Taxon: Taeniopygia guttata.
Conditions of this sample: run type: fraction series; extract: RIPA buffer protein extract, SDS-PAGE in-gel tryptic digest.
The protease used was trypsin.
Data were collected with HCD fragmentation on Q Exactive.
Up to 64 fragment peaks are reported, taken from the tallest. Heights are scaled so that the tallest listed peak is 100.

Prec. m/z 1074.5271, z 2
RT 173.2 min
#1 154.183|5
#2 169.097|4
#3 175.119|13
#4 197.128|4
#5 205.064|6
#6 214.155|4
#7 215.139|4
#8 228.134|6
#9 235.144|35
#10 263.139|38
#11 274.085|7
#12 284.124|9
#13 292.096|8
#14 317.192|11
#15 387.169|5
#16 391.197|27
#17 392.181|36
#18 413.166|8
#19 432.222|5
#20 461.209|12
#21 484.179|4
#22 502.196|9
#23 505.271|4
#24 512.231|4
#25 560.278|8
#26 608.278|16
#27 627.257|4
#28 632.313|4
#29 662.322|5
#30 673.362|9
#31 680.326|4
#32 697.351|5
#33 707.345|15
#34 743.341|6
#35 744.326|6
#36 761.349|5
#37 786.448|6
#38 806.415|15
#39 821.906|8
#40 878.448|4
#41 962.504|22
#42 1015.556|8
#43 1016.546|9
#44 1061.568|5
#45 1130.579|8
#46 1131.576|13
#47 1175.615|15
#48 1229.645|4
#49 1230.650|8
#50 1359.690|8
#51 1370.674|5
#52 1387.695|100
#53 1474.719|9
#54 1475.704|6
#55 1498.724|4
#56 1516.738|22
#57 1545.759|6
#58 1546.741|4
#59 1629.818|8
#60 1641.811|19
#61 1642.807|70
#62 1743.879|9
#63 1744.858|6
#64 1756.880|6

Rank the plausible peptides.
- GM(ox)SLNLEPDNVGVVVFGNDR 0.99

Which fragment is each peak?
[(175.119, "y1"), (461.209, "y4"), (608.278, "y5"), (707.345, "y6"), (806.415, "y7"), (962.504, "y9"), (1061.568, "y10"), (1175.615, "y11"), (1387.695, "y13"), (1516.738, "y14"), (1629.818, "y15"), (1743.879, "y16"), (205.064, "b2"), (292.096, "b3"), (632.313, "b6"), (761.349, "b7"), (1744.858, "b17"), (1370.674, "y13-NH3"), (1498.724, "y14-H2O"), (274.085, "b3-H2O"), (387.169, "b4-H2O"), (502.196, "b5-NH3"), (697.351, "b7-CH4SO"), (743.341, "b7-H2O"), (744.326, "b7-NH3"), (228.134, "internal-LN")]